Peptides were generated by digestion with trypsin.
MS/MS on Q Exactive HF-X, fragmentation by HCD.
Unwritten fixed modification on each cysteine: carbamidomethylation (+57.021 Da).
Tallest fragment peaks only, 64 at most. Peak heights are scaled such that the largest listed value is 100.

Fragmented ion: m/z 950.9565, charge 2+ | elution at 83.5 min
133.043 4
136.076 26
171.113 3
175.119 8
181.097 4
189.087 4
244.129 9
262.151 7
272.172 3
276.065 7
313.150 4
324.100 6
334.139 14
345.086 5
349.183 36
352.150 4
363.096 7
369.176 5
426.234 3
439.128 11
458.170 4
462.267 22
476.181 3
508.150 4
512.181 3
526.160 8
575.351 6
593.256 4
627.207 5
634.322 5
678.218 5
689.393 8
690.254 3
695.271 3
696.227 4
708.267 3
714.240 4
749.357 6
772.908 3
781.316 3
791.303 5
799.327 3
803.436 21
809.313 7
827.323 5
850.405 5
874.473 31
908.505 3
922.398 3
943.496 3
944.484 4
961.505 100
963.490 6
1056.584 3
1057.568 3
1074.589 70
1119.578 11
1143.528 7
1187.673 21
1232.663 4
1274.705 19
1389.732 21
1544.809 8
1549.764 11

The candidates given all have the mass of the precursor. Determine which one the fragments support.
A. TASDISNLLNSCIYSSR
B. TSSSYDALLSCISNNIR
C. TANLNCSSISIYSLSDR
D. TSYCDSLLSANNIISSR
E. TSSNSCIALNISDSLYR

Choice D (TSYCDSLLSANNIISSR). How many b and y ions does each candidate match? 3 for A, 2 for B, 1 for C, 20 for D and 2 for E.

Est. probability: 0.99
Interpreted peaks: 961.51: y9, 1074.59: y10, 349.18: y3, 874.47: y8, 136.08: Y immonium, 462.27: y4, 1389.73: y13, 1187.67: y11, 803.44: y7, 1274.71: y12, 334.14: b3-H2O, 1549.76: y14, 439.13: internal-YCD, 689.39: y6, 526.16: internal-SYCD, 175.12: y1, 809.31: b7-H2O, 262.15: y2, 276.07: internal-CD, 363.10: internal-CDS, 324.10: internal-YC, 575.35: y5, 827.32: b7, 627.21: b5, 345.09: internal-CDS-H2O, 189.09: b2, 944.48: y9-NH3, 696.23: b6-H2O, 352.15: b3, 714.24: b6, 133.04: C(cam) immonium, 922.40: b8-H2O, 1057.57: y10-NH3, 512.18: b4, 476.18: internal-CDSL, 943.50: y9-H2O, 799.33: a7, 1056.58: y10-H2O